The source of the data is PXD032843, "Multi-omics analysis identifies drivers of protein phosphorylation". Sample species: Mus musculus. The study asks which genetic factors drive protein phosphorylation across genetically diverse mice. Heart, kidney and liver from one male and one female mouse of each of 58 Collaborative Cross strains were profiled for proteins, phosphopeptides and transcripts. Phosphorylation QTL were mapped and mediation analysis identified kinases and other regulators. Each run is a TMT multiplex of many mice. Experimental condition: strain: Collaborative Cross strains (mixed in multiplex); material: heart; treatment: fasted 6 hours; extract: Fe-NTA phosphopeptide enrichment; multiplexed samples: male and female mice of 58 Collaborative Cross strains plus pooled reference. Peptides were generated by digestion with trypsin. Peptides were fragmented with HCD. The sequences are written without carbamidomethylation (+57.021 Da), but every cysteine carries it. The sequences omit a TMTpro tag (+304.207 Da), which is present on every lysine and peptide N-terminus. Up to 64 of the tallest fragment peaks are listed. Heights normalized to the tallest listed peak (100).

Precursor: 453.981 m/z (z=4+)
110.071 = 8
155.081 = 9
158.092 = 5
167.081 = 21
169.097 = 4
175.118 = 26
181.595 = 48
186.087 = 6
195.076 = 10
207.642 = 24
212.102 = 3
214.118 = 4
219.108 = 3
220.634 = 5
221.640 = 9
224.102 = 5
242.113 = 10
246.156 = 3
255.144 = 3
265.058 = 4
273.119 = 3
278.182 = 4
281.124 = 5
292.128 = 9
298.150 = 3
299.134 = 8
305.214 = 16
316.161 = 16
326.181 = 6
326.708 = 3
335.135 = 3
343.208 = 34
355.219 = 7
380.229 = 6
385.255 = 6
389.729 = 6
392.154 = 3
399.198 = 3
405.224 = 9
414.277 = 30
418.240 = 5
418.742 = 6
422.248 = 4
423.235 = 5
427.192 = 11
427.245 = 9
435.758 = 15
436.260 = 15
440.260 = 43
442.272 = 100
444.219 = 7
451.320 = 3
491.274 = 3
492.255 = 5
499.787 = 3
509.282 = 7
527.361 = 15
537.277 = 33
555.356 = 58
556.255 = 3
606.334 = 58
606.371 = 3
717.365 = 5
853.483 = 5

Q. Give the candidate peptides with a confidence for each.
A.
- HLPGSGQQPS[+79.9663]PPAR	0.99

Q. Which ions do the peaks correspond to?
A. {"immonium H": 110.071, "PG internal": 155.081, "y1-NH3": 158.092, "PA internal": 169.097, "y1": 175.118, "GQ internal": 186.087, "y4++": 220.634, "b1++": 221.640, "PGS-H2O internal": 224.102, "PGS internal": 242.113, "y2": 246.156, "y5-H3PO4++": 255.144, "PS[+79.9663] internal": 265.058, "SGQ internal": 273.119, "b2++": 278.182, "PGSG internal": 299.134, "tag ion": 305.214, "y3-NH3": 326.181, "b3++": 326.708, "y3": 343.208, "b4++": 355.219, "b5-H2O++": 389.729, "a1": 414.277, "b6-H2O++": 418.240, "b6-H2O++ isotope": 418.742, "y4-H2O": 422.248, "y4-NH3": 423.235, "PGSGQ internal": 427.192, "b6++": 427.245, "y4": 440.260, "b1": 442.272, "b7++": 491.274, "y5-H3PO4": 509.282, "a2": 527.361, "b2": 555.356, "y6-H3PO4": 606.334, "b6": 853.483}